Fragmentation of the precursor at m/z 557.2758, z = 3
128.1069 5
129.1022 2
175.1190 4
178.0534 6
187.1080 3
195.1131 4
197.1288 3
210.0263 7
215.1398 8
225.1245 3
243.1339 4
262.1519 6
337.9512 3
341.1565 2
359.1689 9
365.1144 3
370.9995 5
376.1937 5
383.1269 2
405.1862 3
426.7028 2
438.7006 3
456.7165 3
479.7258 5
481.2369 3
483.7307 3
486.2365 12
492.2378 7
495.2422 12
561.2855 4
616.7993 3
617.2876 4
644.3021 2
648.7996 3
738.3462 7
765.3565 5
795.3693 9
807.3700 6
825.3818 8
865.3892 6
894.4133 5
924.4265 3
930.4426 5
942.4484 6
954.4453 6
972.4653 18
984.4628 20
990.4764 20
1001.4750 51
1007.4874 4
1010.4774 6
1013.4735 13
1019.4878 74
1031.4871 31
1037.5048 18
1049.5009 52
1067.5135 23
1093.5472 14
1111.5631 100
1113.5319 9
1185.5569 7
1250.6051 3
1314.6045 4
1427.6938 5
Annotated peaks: 175.1190 (y(1) +R); 617.2876 (y(5)); 479.7258 (y(7)^2+ +H[Carbamidomethyl]F); 1185.5569 (y(10) +AGV); 1314.6045 (y(11) +E); 1427.6938 (y(12) +L); 243.1339 (b(2) +EL); 405.1862 (y(3)-H2O); 1250.6051 (y(11)-CH4SO); 648.7996 (y(11)-H2O^2+); 225.1245 (b(2)-H2O); 215.1398 (a(2))
Best match: ELLEAGVH[Carbamidomethyl]FGHM[Oxidation]TR
P(correct): 25%
Other candidates: ELLEAGVHFGH[Carbamidomethyl]M[Oxidation]TR - 15%

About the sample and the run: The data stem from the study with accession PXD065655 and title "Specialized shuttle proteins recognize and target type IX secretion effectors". The specimen is from Flavobacterium johnsoniae. The digestion used trypsin. For these measurements the instrument was Q Exactive Plus. Fragment m/z values are singly charged equivalents where a charge could be assigned, and as recorded otherwise.